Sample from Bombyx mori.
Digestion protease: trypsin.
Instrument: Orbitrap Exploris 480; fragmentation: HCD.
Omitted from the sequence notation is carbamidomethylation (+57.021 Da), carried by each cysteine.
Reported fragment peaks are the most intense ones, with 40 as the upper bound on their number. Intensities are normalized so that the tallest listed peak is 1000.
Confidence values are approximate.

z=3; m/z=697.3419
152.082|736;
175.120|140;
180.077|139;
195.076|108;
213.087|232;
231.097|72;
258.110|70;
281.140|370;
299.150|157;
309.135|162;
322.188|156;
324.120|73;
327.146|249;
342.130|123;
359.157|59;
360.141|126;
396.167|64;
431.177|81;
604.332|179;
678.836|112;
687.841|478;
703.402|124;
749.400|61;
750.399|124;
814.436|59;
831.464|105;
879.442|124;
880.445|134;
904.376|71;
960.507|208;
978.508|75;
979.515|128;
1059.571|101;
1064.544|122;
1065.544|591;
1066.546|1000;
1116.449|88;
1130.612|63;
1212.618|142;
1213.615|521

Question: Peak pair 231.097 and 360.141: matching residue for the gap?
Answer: The gap comes to 129.044. The residue that fits is glutamate (E), residue mass 129.043.

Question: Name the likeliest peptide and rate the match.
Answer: [Acetyl]-STEAQNTDAAVEQVTQEVK
Match confidence: probable

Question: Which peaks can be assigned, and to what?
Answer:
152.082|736 [n/a];
175.120|140 [n/a];
180.077|139 [n/a];
195.076|108 [n/a];
213.087|232 [b2-H2O];
231.097|72 [b2];
258.110|70 [n/a];
281.140|370 [n/a];
299.150|157 [n/a];
309.135|162 [n/a];
322.188|156 [n/a];
324.120|73 [n/a];
327.146|249 [n/a];
342.130|123 [b3-H2O];
359.157|59 [n/a];
360.141|126 [b3];
396.167|64 [n/a];
431.177|81 [b4];
604.332|179 [y5];
678.836|112 [n/a];
687.841|478 [n/a];
703.402|124 [y6];
749.400|61 [n/a];
750.399|124 [n/a];
814.436|59 [y7-NH3];
831.464|105 [y7];
879.442|124 [n/a];
880.445|134 [n/a];
904.376|71 [n/a];
960.507|208 [y8];
978.508|75 [n/a];
979.515|128 [n/a];
1059.571|101 [y9];
1064.544|122 [n/a];
1065.544|591 [n/a];
1066.546|1000 [n/a];
1116.449|88 [n/a];
1130.612|63 [y10];
1212.618|142 [n/a];
1213.615|521 [n/a]

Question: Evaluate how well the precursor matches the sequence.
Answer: +10.9 ppm, based on a calculated m/z of 697.3343.